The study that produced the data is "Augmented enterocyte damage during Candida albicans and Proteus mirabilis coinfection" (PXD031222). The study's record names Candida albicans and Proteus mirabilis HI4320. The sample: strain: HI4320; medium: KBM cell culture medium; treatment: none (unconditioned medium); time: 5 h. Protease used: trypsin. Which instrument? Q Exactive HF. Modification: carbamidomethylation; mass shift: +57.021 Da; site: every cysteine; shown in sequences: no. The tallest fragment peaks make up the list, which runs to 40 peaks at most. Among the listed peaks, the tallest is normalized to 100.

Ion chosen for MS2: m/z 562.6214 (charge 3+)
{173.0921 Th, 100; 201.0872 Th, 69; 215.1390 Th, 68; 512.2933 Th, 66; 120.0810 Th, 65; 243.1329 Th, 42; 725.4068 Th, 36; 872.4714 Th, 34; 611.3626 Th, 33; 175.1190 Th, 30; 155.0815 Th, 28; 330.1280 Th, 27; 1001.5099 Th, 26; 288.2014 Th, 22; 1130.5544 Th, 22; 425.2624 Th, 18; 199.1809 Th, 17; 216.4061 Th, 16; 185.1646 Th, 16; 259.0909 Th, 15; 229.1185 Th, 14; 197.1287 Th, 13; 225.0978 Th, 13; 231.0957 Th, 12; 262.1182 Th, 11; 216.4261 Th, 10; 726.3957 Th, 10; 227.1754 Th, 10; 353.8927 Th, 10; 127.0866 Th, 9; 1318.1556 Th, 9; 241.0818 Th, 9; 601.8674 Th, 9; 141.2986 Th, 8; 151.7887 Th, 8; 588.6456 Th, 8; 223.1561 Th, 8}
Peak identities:
175.1190 → y1+
288.2014 → y2+
425.2624 → y3+
512.2933 → y4+
611.3626 → y5+
725.4068 → y6+
872.4714 → y7+
1001.5099 → y8+
1130.5544 → y9+
201.0872 → b2+
330.1280 → b3+
173.0921 → a2+
199.1809 → LL-CO internal
215.1390 → EL-CO internal
225.0978 → SH internal
227.1754 → LL internal
231.0957 → EE-CO internal
241.0818 → EE-H2O internal
243.1329 → EL internal
259.0909 → EE internal
262.1182 → FN internal
120.0810 → Imm-F
Sequence: AEELLEEFNVSHLR
P(correct): 0.99
Other contenders: n/a
Mods: none | Theoretical neutral mass: 1684.8420 Da | Precursor mass error: +0.2 ppm | Intensity explained: 81% | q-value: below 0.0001 | Measured neutral mass: 1684.842 Da | Order not fixed by the main ion series: A1-E2